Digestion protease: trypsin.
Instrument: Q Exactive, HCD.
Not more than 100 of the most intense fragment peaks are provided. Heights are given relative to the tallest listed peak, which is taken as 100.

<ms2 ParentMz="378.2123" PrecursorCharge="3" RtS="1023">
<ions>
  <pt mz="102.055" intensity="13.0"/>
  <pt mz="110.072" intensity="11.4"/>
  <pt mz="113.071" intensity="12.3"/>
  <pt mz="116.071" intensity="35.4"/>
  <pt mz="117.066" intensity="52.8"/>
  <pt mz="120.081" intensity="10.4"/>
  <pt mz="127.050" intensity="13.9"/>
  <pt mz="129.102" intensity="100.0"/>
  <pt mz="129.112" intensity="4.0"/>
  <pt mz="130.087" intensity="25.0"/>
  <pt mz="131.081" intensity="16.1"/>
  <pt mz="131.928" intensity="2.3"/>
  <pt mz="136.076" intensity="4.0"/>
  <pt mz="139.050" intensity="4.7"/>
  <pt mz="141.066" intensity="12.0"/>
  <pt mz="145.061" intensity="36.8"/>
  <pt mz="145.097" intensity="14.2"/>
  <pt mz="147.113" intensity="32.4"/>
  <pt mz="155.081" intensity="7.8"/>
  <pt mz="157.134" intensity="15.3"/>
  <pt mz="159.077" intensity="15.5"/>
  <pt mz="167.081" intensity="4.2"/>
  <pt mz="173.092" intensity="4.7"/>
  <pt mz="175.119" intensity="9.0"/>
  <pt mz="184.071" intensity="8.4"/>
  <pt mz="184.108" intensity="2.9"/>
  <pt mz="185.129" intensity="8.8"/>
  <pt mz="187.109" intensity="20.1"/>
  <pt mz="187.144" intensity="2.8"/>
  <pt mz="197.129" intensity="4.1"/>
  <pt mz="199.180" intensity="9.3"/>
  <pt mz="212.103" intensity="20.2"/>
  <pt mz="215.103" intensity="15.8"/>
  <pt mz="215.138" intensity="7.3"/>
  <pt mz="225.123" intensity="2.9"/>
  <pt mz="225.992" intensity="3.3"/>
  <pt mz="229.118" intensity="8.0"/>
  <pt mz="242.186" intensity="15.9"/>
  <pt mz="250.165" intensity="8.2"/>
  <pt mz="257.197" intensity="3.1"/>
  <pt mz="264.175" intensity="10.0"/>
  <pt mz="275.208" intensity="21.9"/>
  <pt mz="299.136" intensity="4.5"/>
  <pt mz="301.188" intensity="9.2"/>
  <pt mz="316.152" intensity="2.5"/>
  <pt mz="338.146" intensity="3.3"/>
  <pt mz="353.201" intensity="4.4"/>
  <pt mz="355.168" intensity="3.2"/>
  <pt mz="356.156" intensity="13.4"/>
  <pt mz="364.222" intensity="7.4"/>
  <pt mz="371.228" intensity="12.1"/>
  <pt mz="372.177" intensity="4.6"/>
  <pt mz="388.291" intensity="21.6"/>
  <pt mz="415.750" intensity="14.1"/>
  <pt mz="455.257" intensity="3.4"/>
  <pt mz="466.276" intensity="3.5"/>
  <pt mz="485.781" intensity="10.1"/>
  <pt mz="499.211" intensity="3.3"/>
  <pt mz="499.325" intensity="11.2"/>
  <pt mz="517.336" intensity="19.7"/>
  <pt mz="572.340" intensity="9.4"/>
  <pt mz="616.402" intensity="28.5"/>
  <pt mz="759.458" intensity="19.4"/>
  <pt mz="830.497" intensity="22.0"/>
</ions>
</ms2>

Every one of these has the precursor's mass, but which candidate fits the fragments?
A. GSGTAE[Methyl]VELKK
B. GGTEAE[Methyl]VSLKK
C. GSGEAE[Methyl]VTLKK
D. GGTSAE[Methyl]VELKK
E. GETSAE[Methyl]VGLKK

A = GSGTAE[Methyl]VELKK. b and y ions matched: 10 for A, 3 for B, 5 for C, 8 for D and 3 for E.

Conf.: 90%
Ions assigned: y1 (147.113); y2 (275.208); y3 (388.291); y4 (517.336); y5 (616.402); y6 (759.458); y7 (830.497); y7(2+) (415.750); y8(2+) (466.276); b2 (145.061); y1-18 (129.102); y1-17 (130.087); y2-18 (257.197); y4-18 (499.325); y4-18(2+) (250.165); y6-18(2+) (371.228); y9-18(2+) (485.781); b2-18 (127.050); b3-18 (184.071); b5-18 (356.156); b6-18 (499.211); a2 (117.066); internal-GT-28 (131.081); internal-GT-18 (141.066); internal-TA-28 (145.097); internal-TA-18 (155.081); internal-GT (159.077); internal-TA (173.092); internal-AE[Methyl]-28 (187.109); internal-AE[Methyl] (215.103); internal-VE (229.118); internal-LK (242.186); internal-TAE[Methyl] (316.152); internal-E[Methyl]VE (372.177); immonium E (102.055)